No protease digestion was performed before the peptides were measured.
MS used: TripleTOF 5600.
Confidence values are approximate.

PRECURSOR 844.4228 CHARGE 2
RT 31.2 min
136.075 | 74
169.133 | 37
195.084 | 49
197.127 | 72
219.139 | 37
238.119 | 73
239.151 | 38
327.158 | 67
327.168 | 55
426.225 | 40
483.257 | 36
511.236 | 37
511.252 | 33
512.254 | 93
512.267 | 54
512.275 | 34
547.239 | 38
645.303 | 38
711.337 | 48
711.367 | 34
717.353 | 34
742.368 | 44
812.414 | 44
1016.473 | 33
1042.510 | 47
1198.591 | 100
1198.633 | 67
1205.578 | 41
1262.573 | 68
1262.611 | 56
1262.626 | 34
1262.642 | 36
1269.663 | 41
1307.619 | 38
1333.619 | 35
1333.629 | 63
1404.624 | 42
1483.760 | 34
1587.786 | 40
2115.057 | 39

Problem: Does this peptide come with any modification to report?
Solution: Affirmative: oxidation on M10.

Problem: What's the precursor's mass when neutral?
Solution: It comes to 1686.831 Da, via (m/z − 1.00728) × 2.

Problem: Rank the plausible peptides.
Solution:
  VPSAAGYALM(ox)AGAHGLW (prob. 99%)

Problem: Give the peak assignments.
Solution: 512.267 y4 | 711.367 y7 | 1042.510 y10 | 1205.578 y11 | 1262.611 y12 | 1333.629 y13 | 1404.624 y14 | 197.127 b2 | 426.225 b5 | 483.257 b6 | 717.353 b8 | 1483.760 b16 | 742.368 b16++ | 1198.591 y12-CH4SO | 812.414 b9-H2O | 169.133 a2 | 327.168 int. PSAA | 136.075 imm(Y)

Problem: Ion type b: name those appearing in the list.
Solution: b2, b5, b6, b8 and b16.

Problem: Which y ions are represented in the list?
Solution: y4, y7, y10, y11, y12, y13 and y14.

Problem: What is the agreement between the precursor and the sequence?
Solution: The calculated m/z comes out at 844.4167, for an error of +7.2 ppm.